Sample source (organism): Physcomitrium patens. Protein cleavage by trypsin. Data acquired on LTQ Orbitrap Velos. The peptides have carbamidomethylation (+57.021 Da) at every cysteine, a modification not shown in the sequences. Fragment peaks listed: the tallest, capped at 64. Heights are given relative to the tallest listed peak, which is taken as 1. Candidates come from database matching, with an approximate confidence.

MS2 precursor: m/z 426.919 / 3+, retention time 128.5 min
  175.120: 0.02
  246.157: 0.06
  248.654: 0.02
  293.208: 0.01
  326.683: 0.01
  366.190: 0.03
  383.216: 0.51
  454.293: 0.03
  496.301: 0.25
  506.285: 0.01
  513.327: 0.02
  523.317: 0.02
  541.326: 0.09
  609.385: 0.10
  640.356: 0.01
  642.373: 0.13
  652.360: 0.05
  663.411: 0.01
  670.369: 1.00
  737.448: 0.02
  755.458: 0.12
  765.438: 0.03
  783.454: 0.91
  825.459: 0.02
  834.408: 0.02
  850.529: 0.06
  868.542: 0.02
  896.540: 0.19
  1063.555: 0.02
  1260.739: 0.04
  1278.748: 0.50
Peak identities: none
Putative peptide: not identified
Observed mass: 1277.735 Da